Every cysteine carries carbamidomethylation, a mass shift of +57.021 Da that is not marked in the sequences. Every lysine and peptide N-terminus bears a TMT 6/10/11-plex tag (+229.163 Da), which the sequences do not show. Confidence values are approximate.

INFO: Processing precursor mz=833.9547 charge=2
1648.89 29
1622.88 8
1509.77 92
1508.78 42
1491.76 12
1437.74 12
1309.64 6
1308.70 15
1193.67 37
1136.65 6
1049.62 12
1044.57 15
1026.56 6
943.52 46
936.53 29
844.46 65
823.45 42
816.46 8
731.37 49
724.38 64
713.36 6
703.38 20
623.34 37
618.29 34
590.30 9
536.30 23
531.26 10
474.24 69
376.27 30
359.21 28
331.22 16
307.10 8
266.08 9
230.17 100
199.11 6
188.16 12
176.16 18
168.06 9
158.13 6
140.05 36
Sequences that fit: {"EDGSLLVTSCK": "confident, 99%"}
Chemical formula: C65[13C]8H125N15[15N]2O24S; Monoisotopic mass: 1665.9013 Da; Precursor error: -3.9 ppm; Share of listed intensity explained: 72%; Cleavages seen: 10 of 10; From protein: Coronin (NEMVEDRAFT_v1g157985, A7RFP3); Neutral mass: 1665.895 Da; Residues the ladder does not order: none
Marked peaks:
- 230.17: intact tag
- 331.22: a1
- 359.21: b1
- 376.27: y1
- 474.24: b2
- 531.26: b3
- 536.30: y2
- 590.30: a4
- 618.29: b4
- 623.34: y3
- 703.38: a5
- 713.36: b5-H2O
- 724.38: y4
- 731.37: b5
- 816.46: a6
- 823.45: y5
- 844.46: b6
- 936.53: y6
- 943.52: b7
- 1026.56: b8-H2O
- 1044.57: b8
- 1049.62: y7
- 1136.65: y8
- 1193.67: y9
- 1308.70: y10

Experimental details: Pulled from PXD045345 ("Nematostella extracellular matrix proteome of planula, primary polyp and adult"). The sample material stems from Nematostella vectensis. Sample conditions: material: decellularized mesoglea (extracellular matrix). The proteins were cleaved with trypsin. Spectrometer: Q Exactive.